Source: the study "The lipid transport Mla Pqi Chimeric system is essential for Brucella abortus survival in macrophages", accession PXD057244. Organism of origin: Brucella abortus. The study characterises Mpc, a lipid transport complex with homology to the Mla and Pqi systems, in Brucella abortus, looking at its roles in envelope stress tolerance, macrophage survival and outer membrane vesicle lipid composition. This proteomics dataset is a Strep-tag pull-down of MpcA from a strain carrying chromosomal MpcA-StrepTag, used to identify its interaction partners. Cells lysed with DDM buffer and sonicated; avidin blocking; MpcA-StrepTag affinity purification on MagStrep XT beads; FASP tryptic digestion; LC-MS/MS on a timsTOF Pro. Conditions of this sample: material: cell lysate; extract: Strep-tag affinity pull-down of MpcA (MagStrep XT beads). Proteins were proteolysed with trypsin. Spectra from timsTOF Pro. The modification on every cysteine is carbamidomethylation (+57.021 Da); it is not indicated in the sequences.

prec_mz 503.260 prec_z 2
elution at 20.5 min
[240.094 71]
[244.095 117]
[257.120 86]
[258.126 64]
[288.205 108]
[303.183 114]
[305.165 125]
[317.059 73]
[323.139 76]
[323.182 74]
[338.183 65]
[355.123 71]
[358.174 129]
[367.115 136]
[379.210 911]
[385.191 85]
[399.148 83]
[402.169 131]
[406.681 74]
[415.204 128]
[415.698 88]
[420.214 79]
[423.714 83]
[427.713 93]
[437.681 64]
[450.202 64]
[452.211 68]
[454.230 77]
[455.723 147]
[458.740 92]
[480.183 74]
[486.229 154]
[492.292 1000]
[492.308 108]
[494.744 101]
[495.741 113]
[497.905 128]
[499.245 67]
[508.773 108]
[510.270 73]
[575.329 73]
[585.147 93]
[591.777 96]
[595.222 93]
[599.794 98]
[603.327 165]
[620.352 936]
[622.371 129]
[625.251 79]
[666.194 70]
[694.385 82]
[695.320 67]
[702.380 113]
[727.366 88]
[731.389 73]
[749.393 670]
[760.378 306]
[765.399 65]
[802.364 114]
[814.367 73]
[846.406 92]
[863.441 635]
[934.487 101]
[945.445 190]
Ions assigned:
- 379.210: y3 +GFR
- 492.292: y4 +L
- 620.352: y5 +Q
- 749.393: y6 +E
- 863.441: y7 +N
- 305.165: y2-NH3
- 603.327: y5-NH3
- 731.389: y6-H2O
- 846.406: y7-NH3
- 423.714: y7-NH3²⁺
- 458.740: y8-H2O²⁺
- 240.094: b3-NH3
- 814.367: b8-NH3
- 494.744: prec-NH3²⁺
- 244.095: int NE
Sequence: AANEQLGFR
Confidence: 0.99
Modifications: none
Molecular formula: C43H68N14O14
Share of listed intensity explained: 51%
Bond coverage: 5 of 8
Taxon: Brucella abortus
Order not fixed by the main ion series: G7-R9